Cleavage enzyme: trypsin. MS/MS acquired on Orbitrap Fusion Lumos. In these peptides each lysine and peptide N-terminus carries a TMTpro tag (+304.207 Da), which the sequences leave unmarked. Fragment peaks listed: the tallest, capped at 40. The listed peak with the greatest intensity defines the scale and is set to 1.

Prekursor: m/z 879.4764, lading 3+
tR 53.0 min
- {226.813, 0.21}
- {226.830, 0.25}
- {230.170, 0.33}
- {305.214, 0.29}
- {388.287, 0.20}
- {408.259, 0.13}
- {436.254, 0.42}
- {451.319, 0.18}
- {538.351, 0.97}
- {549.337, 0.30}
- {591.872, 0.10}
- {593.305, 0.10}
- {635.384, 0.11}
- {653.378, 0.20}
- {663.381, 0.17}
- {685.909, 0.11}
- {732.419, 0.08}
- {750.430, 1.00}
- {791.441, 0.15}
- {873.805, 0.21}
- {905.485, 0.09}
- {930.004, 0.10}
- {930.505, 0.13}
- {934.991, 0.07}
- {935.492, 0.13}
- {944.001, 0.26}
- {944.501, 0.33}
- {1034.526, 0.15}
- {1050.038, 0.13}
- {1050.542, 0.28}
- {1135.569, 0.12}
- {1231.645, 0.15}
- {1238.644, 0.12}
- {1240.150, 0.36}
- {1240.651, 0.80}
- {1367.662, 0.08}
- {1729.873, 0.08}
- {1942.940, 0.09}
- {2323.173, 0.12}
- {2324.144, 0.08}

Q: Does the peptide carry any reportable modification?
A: Yes, modified as follows: deamidation on N13.

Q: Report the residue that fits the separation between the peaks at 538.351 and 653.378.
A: The two peaks differ by 115.027; this matches asparagine (N) with deamidation, residue mass 115.027.

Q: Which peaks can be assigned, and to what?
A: cleaved tag at 305.214, a1 at 408.259, b1 at 436.254, y1 at 451.319, y2 at 538.351, b2 at 549.337, y5^2+ at 591.872, y6^2+ at 635.384, y3 at 653.378, b3 at 663.381, y7^2+ at 685.909, y4-H2O at 732.419, y4 at 750.430, b4 at 791.441, precursor-NH3^3+ at 873.805, b5 at 905.485, b11-H2O^2+ at 934.991, b11-NH3^2+ at 935.492, b11^2+ at 944.001, b11^2+ M+1 at 944.501, b6 at 1034.526, b13^2+ at 1050.038, b13^2+ M+1 at 1050.542, b7 at 1135.569, b9 at 1367.662

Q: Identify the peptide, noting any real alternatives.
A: MINQNETMTSKPN[+0.9840]SK (0.99)